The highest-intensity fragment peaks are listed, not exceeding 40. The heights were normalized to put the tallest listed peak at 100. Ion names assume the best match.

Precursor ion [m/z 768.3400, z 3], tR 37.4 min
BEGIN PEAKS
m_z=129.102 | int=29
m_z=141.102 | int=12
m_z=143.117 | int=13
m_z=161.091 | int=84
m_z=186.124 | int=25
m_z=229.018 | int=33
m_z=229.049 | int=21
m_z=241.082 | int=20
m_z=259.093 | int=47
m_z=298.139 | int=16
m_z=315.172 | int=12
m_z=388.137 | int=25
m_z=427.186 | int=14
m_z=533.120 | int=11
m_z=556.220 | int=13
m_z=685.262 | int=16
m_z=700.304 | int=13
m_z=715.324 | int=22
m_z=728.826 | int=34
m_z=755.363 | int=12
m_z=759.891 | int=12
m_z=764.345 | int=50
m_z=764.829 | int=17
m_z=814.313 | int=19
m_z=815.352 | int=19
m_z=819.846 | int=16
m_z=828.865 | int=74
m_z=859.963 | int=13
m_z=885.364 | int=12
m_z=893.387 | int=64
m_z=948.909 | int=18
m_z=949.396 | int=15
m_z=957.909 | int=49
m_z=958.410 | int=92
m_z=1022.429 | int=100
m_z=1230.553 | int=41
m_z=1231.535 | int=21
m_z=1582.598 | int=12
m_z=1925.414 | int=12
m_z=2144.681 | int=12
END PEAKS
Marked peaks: y2 161.091; b1 186.124; b6 715.324; b10 1230.553; b12^2 728.826; b13^2 764.345; b14^2 828.865; b15^2 893.387; b16^2 957.909; b17^2 1022.429; y9-H2O 958.410; b2-NH3 298.139; b16-H2O^2 948.909; b16-NH3^2 949.396; EE-H2O internal 241.082; EE internal 259.093; EEE internal 388.137; EPEA internal 427.186
Match: (+57.02)-KEAAEEKEEEPEAEEEEVAA [40%] / K(+57.02)EAAEEKEEEPEAEEEEVAA [25%] / KE(+57.02)AAEEKEEEPEAEEEEVAA [15%]
The fragments leave the site open.
Precursor neutral mass: 2301.998 Da

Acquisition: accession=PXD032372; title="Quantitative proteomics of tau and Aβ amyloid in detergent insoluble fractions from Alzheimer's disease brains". Sampled organism(s): Homo sapiens. Experimental condition: material: frontal cortex; clinical group: Alzheimer's disease. Cleavage enzyme: Lys-N. Fragmentation was carried out by HCD, with Orbitrap Eclipse as the instrument.